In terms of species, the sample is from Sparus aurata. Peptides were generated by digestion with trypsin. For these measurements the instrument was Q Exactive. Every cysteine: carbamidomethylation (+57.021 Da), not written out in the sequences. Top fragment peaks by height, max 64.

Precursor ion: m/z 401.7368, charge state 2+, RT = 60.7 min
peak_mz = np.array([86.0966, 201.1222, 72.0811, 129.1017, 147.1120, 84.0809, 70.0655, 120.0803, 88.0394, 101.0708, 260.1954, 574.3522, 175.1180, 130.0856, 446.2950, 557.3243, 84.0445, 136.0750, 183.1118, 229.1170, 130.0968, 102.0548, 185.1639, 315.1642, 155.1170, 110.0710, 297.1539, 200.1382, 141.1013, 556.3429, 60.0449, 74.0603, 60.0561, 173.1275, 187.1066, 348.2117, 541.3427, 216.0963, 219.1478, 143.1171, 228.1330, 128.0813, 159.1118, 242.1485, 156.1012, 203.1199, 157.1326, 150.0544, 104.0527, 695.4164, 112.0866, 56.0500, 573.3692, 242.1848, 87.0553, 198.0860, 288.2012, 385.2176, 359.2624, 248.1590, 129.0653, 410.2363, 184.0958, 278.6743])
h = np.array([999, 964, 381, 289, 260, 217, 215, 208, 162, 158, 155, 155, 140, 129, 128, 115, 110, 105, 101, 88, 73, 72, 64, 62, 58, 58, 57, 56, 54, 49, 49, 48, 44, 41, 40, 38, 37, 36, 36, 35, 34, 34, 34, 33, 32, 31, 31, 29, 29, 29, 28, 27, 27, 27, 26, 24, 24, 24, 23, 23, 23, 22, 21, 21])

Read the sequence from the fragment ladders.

The 2+ precursor ion, m/z 401.7368, has neutral mass 801.459 Da.

y-ion series, C-terminus onward, starting at 19.018 (water plus a proton):
y1 147.1120: +128.0942 = K
y2 260.1954: +113.0834 = L/I
y3 359.2624: +99.0670 = V
y4 446.2950: +87.0326 = S
y5 574.3522: +128.0572 = Q
Step from the final y ion to the whole peptide (MH+): 228.11 = maybe D + L/I, or E + V; order not shown

Sequence with mass gaps: <228.11>QSVLK. Read L as L or I.

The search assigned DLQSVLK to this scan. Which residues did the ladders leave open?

Gap 228.11 -> DL (228.111)
The peptide's calculated mass is 801.460 Da.

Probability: 95%
Ion assignments: {"147.1120": "y1+", "260.1954": "y2+", "359.2624": "y3+", "446.2950": "y4+", "574.3522": "y5+", "229.1170": "b2+", "129.1017": "y1-H2O+", "130.0856": "y1-NH3+", "242.1848": "y2-H2O+", "556.3429": "y5-H2O+", "557.3243": "y5-NH3+", "278.6743": "y5-H2O++", "88.0394": "a1+", "201.1222": "a2+", "159.1118": "int(SV-CO)", "187.1066": "int(SV)", "198.0860": "int(QS-H2O)", "216.0963": "int(QS)", "242.1485": "int(LQ)", "297.1539": "int(QSV-H2O)", "315.1642": "int(QSV)", "60.0449": "imm. S", "72.0811": "imm. V", "84.0445": "imm. Q-NH3", "84.0809": "imm. K-NH3", "86.0966": "imm. L/I", "101.0708": "imm. Q"}